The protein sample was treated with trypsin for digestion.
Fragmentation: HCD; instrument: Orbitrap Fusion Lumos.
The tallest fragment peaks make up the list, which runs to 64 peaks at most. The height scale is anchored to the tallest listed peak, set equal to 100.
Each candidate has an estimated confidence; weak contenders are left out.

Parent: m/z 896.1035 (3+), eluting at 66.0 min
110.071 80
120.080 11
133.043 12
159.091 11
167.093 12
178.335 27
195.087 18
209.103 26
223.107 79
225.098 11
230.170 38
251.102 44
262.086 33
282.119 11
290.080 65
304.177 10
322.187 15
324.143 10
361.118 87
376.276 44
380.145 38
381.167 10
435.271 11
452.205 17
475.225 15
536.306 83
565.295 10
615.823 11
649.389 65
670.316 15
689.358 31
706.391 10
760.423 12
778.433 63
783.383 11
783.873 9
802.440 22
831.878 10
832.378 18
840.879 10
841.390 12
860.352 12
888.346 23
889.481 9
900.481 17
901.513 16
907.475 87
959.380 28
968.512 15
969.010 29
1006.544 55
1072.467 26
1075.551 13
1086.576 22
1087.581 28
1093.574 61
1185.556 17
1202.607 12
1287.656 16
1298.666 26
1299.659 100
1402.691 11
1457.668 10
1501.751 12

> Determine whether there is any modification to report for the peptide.
Yes: carbamidomethylation on C1, carbamidomethylation on C20 and a TMT 6/10/11-plex tag on K21.

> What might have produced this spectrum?
C(cam)EAFGWHAIIVDGHSVEELC(cam)K(tmt)
Confidence: very high

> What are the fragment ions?
110.071 is H immonium, 120.080 is F immonium, 133.043 is a1, 159.091 is W immonium, 167.093 is internal-GH-CO, 195.087 is internal-GH, 209.103 is internal-HA, 225.098 is internal-HS, 230.170 is whole tag, 262.086 is a2, 282.119 is internal-GHS, 290.080 is b2, 322.187 is internal-HAI, 324.143 is internal-WH, 361.118 is b3, 376.276 is y1, 381.167 is internal-GWH, 435.271 is internal-HAII, 452.205 is internal-GWHA, 536.306 is y2, 615.823 is y8 2+, 649.389 is y3, 760.423 is y4-H2O, 778.433 is y4, 831.878 is b15-H2O 2+, 832.378 is b15-H2O 2+ isotope, 840.879 is b15 2+, 860.352 is a7, 888.346 is b7, 907.475 is y5, 959.380 is b8, 968.512 is y15 2+, 969.010 is y15 2+ isotope, 1006.544 is y6, 1072.467 is b9, 1093.574 is y7, 1185.556 is b10, 1287.656 is y9, 1402.691 is y10, 1501.751 is y11